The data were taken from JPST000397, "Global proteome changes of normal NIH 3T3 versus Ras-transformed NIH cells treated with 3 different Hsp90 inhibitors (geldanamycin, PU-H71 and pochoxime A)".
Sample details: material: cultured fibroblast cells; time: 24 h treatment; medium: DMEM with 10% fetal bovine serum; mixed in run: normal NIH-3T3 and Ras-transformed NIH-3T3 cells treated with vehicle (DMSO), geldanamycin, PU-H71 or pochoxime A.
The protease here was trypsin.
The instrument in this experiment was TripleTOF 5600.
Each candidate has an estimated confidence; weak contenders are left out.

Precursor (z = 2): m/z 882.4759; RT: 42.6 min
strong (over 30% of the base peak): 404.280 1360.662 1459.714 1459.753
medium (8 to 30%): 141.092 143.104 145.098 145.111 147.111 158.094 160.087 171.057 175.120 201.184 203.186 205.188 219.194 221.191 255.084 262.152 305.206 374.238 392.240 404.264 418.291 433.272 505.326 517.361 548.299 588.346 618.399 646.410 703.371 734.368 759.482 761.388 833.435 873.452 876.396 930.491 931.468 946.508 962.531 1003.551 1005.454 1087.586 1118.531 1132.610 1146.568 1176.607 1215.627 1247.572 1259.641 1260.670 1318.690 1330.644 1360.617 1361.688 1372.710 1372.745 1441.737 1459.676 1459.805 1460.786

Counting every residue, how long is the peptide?
A total of 12 residues.

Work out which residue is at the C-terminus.
R = arginine.

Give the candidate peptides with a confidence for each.
(+304.21)-VLELEDELQESR (strong)

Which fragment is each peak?
mz,ion
175.120,y(1)
262.152,y(2)
761.388,y(6)
876.396,y(7)
1005.454,y(8)
1118.531,y(9)
1247.572,y(10)
1360.662,y(11)
404.280,b(1)
517.361,b(2)
646.410,b(3)
759.482,b(4)
1003.551,b(6)
1132.610,b(7)
158.094,y(1)-NH3
873.452,precursor-H2O^2+

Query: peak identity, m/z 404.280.
Identity of m/z 404.280: b(1) - the first residue (V), charge 1+.

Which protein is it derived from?
Golgin subfamily A member 3 (Golga3, P55937), residues 1079 to 1090.

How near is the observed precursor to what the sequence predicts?
m/z calculated: 882.4701. Resulting error: +6.6 ppm.

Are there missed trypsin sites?
None.